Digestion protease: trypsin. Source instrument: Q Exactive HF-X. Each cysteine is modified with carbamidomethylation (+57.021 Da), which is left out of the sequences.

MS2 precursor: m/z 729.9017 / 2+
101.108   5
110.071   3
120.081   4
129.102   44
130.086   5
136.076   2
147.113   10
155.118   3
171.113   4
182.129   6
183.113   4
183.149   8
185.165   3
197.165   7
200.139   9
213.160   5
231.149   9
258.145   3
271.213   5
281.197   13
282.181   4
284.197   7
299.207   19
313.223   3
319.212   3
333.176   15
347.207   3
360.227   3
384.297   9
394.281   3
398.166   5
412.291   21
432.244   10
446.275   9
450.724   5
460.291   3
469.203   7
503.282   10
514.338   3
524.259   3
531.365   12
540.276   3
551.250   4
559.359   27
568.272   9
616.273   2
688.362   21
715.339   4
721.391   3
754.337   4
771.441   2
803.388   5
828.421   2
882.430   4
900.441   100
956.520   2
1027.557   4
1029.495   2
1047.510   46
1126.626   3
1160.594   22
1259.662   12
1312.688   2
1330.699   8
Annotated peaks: {"a1": 101.108, "imm F": 120.081, "y1-H2O": 129.102, "y1-NH3": 130.086, "y1": 147.113, "int. AV": 171.113, "b2-H2O": 182.129, "b2-NH3": 183.113, "int. VL-CO": 185.165, "b2": 200.139, "int. VL": 213.160, "y2-H2O": 258.145, "a3": 271.213, "b3-H2O": 281.197, "b3-NH3": 282.181, "int. AVL": 284.197, "b3": 299.207, "y3": 333.176, "int. VLF": 360.227, "a4": 384.297, "b4-H2O": 394.281, "int. PDGQ": 398.166, "b4": 412.291, "y4": 432.244, "y9++": 450.724, "int. PDGQA": 469.203, "y5": 503.282, "y10++": 524.259, "a5": 531.365, "b5": 559.359, "int. PDGQAV": 568.272, "y7": 688.362, "precursor-NH3++": 721.391, "b7": 771.441, "y8": 803.388, "y9-H2O": 882.430, "y9": 900.441, "b9": 956.520, "b10": 1027.557, "y10-H2O": 1029.495, "y10": 1047.510, "b11": 1126.626, "y11": 1160.594, "y12": 1259.662, "b13": 1312.688, "y13": 1330.699}
Leading candidate: KAVLFPDGQAVGEK
Certainty: 99%
Elemental formula: C66H107N17O20; Theoretical neutral mass: 1457.7878 Da; Precursor mass error: +0.7 ppm; Intensity explained: 88%; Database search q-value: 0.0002; Observed mass: 1457.789 Da; Residues the ladder does not order: G8-Q9, G12-E13